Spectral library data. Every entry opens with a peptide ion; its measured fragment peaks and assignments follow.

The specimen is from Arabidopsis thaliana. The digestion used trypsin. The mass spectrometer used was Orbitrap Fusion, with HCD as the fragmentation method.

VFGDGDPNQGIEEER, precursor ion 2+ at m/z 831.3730
119.053: 2
119.061: 2
119.087: 1
120.072: 2
120.080: 21 (immonium F)
122.230: 1
138.748: 1
141.690: 1
150.577: 2
151.054: 1
152.430: 2
172.243: 2
173.054: 2 (internal GD)
175.118: 7 (y1)
181.624: 7
184.107: 2 (internal PN-CO)
185.164: 2
195.256: 1
205.097: 2 (internal FG)
212.102: 5 (internal PN)
219.149: 28 (a2)
230.075: 2 (internal GDG)
247.143: 13 (b2)
252.379: 2
288.081: 2 (internal DGD)
304.162: 13 (b3)
320.123: 6 (internal FGD)
327.093: 4
340.162: 4 (internal PNQ)
345.103: 9 (internal GDGD)
347.074: 2
433.203: 8 (y3)
474.161: 3
492.173: 10
527.743: 2 (y9-NH3²⁺)
536.256: 15 (y9²⁺)
545.227: 2
562.246: 12 (y4)
563.242: 3 (a6)
591.244: 5 (b6)
675.326: 3 (y5)
732.351: 22 (y6)
781.828: 3
843.384: 7 (y7-NH3)
860.409: 11 (y7)
957.427: 3 (y8-NH3)
974.449: 8 (y8)
1025.523: 2
1053.503: 3
1054.477: 8 (y9-NH3)
1071.233: 3
1071.504: 100 (y9)
1071.776: 2
1186.535: 3 (y10)
1243.553: 12 (y11)
1358.571: 3 (b13)
1398.592: 2
1415.597: 19 (y13)
How sure: 0.99

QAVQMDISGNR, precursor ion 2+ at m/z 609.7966
86.096: 3 (immonium L/I)
101.071: 11 (a1)
110.071: 7
129.102: 10
139.256: 3
154.097: 11
155.081: 13
172.108: 19 (a2)
175.119: 14 (y1)
177.896: 4
181.622: 12
182.092: 19 (b2-H2O)
183.076: 6 (b2-NH3)
200.103: 32 (b2)
203.863: 5
204.135: 4
228.134: 12 (internal VQ)
245.313: 5
254.149: 10
281.161: 11 (b3-H2O)
282.145: 17 (b3-NH3)
299.172: 25 (b3)
341.505: 5
346.183: 10 (y3)
409.217: 6 (b4-H2O)
410.208: 14 (b4-NH3)
411.205: 7
433.215: 22 (y4)
452.213: 10
470.134: 4
479.251: 6
536.766: 6 (y10-H2O²⁺)
546.301: 31 (y5)
553.396: 5
578.818: 6
601.297: 100
661.326: 33 (y6)
662.329: 34
792.367: 33 (y7)
793.372: 52
843.399: 5
903.404: 11 (y8-NH3)
904.405: 18
920.426: 20 (y8)
921.431: 57
986.933: 5
1019.490: 8 (y9)
1020.500: 48
1091.526: 10
How sure: 0.99

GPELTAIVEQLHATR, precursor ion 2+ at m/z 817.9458
114.266: 6
120.081: 26
127.087: 14 (a2)
129.102: 26
130.049: 13
130.086: 15
136.075: 22
138.104: 8
143.117: 8
143.933: 9
147.076: 12
147.112: 19
152.652: 11
155.081: 31 (b2)
159.091: 35
173.092: 8
175.119: 14 (y1)
180.354: 11
181.625: 45
215.140: 14
243.134: 14
248.161: 29
256.129: 14 (a3)
270.108: 12
276.167: 15 (y2)
284.124: 79 (b3)
292.939: 10
330.002: 11
340.187: 17 (internal PEL)
347.204: 23 (y3)
369.212: 21 (a4)
397.208: 17 (b4)
484.265: 27 (y4)
498.255: 17 (b5)
526.106: 13
551.287: 15 (b6-H2O)
597.347: 14 (y5)
676.891: 13
725.407: 21 (y6)
726.409: 22
797.023: 30
809.930: 21
854.450: 45 (y7)
939.086: 12
953.519: 77 (y8)
954.519: 86 (y8 iso1)
1066.598: 49 (y9)
1067.608: 67
1071.445: 35
1137.632: 30 (y10)
1138.641: 86
1139.630: 18
1238.681: 28 (y11)
1239.688: 100
How sure: 0.99

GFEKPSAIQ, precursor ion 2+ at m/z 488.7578
78.818: 3
83.391: 4
84.040: 3
84.044: 30 (immonium E-H2O)
84.081: 11 (immonium K-NH3)
86.091: 4
86.096: 61 (immonium L/I)
100.281: 4
101.071: 14 (immonium Q)
102.055: 5 (immonium E)
120.081: 29 (immonium F)
129.102: 45
130.050: 82 (y1-NH3)
130.809: 5
135.255: 4
147.076: 100 (y1)
147.112: 5
150.297: 4
177.102: 42 (a2)
181.634: 9
205.098: 16 (b2)
240.134: 12 (internal EK-H2O)
256.130: 19 (internal PSA)
258.146: 11 (internal EK)
260.163: 7 (y2)
330.518: 4
334.141: 5 (b3)
341.218: 8
359.193: 15
369.214: 18 (internal PSAI)
374.201: 4
384.226: 9 (internal KPSA)
462.232: 7 (b4)
497.313: 9
503.275: 7
513.265: 5
515.282: 11 (y5)
575.318: 5
626.350: 7 (y6-NH3)
643.376: 5 (y6)
650.346: 6
689.369: 4
699.356: 5 (b7-H2O)
717.357: 32 (b7)
747.393: 30
772.425: 12 (y7)
802.455: 6
830.438: 10 (b8)
How sure: 0.98

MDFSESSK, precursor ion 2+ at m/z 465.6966
76.033: 2
84.044: 2 (immonium E-H2O)
84.080: 11 (immonium K-NH3)
85.855: 2
86.096: 10
101.070: 2
102.054: 2 (immonium E)
104.052: 100 (immonium M)
110.071: 3
120.080: 34 (immonium F)
126.054: 7
127.085: 2
129.101: 17 (y1-H2O)
130.068: 2
130.085: 7 (y1-NH3)
136.075: 3
145.060: 3
147.112: 13 (y1)
159.111: 4
171.075: 3
174.057: 20
181.620: 2
181.635: 4
189.086: 2 (internal SE-CO)
199.071: 6 (internal SE-H2O)
201.068: 30
202.052: 4
207.112: 4 (internal FS-CO)
216.133: 5 (y2-H2O)
217.080: 7 (internal SE)
219.079: 27 (a2)
234.144: 23 (y2)
235.107: 16 (internal FS)
247.047: 2
247.074: 32 (b2)
263.101: 8 (internal DF)
274.184: 2
286.103: 4 (internal SES-H2O)
286.137: 2
303.166: 4 (y3-H2O)
304.113: 3 (internal SES)
321.176: 44 (y3)
332.122: 6 (internal DFS-H2O)
346.137: 6 (internal FSE-H2O)
350.132: 5 (internal DFS)
364.148: 3 (internal FSE)
373.135: 2
374.132: 2
394.145: 2 (b3)
432.208: 8 (y4-H2O)
433.168: 3
441.699: 2
450.217: 17 (y4)
461.165: 4
471.150: 2
479.182: 2
502.193: 2
519.240: 5 (y5-H2O)
537.250: 45 (y5)
666.310: 5 (y6-H2O)
684.318: 63 (y6)
767.895: 2
781.331: 9 (y7-H2O)
799.344: 57 (y7)
How sure: 0.99